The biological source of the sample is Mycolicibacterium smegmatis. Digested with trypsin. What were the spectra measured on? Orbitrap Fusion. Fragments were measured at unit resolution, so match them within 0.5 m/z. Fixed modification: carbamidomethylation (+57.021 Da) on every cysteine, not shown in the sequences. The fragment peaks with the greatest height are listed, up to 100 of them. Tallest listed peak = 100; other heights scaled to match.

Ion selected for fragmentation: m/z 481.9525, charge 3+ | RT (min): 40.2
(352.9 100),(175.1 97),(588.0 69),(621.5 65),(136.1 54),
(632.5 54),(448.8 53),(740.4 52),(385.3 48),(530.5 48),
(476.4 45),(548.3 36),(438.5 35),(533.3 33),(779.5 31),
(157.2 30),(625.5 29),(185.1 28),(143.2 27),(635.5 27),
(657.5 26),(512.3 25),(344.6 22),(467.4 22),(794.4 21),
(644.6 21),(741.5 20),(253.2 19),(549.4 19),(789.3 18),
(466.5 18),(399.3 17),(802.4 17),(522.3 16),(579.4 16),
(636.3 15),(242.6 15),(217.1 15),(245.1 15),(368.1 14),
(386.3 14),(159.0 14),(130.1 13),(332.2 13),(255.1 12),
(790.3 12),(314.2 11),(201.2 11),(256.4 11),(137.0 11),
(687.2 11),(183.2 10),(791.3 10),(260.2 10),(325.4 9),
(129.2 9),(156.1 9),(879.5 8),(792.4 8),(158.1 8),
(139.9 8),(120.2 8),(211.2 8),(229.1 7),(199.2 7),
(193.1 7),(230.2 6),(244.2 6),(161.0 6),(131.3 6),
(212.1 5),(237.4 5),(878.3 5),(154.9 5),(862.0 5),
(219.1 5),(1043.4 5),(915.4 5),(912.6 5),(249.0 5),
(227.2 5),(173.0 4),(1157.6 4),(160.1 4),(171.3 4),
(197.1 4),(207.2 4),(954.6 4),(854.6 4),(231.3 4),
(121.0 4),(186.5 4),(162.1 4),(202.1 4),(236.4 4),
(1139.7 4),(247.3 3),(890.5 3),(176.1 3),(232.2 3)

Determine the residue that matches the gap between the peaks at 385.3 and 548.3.
The interval measures 163.0 and matches tyrosine (Y), residue mass 163.1.

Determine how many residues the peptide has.
It contains 11 residues.

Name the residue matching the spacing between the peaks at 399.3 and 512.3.
Peak-to-peak difference 113.0; matches leucine or isoleucine (L/I), residue mass 113.1.

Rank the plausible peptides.
LRELIDRYPLR, 99%

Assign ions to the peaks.
imm(Y) 136.1 | y1-H2O 157.2 | y1 175.1 | b2-NH3 253.2 | y5²⁺ 352.9 | y3 385.3 | y3 isotope 386.3 | b3 399.3 | b7²⁺ 448.8 | prec-H2O³⁺ 476.4 | b4 512.3 | b8²⁺ 530.5 | y4 548.3 | y9²⁺ 588.0 | b5 625.5 | b10²⁺ 635.5 | b6 740.4 | b6 isotope 741.5 | y6-NH3 802.4 | b9-NH3 1139.7 | y9-NH3 1157.6

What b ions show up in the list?
b3, b4, b5, b6, b7, b8 and b10.

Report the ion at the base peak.
The signal at m/z 352.9 is annotated y5²⁺: the last 5 residues (RYPLR), charge 2+.

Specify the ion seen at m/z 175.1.
The peak at m/z 175.1 is the ion y1, which here means the last residue (R), charge 1+.